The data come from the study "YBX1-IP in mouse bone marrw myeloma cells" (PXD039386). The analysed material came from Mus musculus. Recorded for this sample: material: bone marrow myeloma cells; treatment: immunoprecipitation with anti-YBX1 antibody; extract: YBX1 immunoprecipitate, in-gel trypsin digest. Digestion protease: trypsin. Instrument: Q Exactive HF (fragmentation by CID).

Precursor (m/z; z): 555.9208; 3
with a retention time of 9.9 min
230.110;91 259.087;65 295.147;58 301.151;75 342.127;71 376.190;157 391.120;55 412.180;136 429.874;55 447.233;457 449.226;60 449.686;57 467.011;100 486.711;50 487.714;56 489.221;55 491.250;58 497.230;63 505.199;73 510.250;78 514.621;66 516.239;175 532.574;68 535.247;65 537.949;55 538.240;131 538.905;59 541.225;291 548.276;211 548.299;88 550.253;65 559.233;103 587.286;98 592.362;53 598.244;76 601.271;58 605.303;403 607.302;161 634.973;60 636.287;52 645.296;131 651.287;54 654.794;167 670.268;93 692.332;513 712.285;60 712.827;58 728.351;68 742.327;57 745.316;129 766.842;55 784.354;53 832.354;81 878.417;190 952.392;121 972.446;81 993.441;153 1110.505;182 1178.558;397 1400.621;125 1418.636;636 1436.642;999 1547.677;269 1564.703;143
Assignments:
376.19,y4
447.23,y5 +A
548.28,y6 +T
605.30,y7 +G
692.33,y8 +S
878.42,y9 +W
993.44,y10 +D
497.23,y10^2+
1178.56,y12 +GK
1436.64,y14 +EE
1564.70,y15 +Q
230.11,b2 +TQ
487.71,b8^2+
587.29,y7-18
645.30,y13-18^2+
1418.64,y14-18
1547.68,y15-17
342.13,b3-17
601.27,b11-18^2+
550.25,precursor-17^3+
301.15,internal GKD
Potential peptides:
  TQEEGKDWSGTAGGSR, confident
Backbone bonds with an ion: 10 of 15
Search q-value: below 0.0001
Protein: Protein PRRC2B (Prrc2b, Q7TPM1)
Taxon: Mus musculus
Measured neutral mass: 1664.741 Da
Order taken from the database: G5-K6, G13-R16